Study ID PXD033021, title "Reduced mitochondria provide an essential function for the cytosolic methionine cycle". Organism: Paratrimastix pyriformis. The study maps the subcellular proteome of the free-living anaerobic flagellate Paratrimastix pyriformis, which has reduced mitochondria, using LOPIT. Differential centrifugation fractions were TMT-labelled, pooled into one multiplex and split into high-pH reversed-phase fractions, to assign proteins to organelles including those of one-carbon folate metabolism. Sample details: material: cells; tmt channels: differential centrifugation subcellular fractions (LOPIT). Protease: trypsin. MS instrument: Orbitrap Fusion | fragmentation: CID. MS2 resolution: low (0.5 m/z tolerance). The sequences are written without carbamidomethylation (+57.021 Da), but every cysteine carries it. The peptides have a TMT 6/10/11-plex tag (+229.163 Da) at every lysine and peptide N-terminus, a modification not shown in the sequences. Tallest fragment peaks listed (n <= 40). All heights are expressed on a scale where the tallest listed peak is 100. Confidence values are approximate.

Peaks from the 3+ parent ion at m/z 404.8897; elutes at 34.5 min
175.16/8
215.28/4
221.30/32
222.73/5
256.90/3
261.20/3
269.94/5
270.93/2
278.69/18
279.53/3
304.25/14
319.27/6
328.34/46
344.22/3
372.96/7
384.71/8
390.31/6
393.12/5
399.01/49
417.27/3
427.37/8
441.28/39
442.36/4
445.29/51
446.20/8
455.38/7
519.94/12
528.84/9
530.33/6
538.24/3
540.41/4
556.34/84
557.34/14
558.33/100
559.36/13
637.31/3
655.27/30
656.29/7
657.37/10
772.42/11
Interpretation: VQVTDHER
Confidence: 0.95
Error: +0.9 ppm
Backbone bonds with an ion: 5 of 7
Protein's organism: Paratrimastix pyriformis
Termini: one end was not made by the enzyme
Assigned peaks: 175.16 (y1); 221.30 (y3²⁺); 278.69 (y4²⁺); 304.25 (y2); 399.01 (parent-H2O³⁺); 441.28 (y3); 442.36 (y3 iso1); 455.38 (b6²⁺); 519.94 (b7²⁺); 538.24 (y4-H2O); 556.34 (y4); 557.34 (y4 iso1); 657.37 (y5); 772.42 (b5)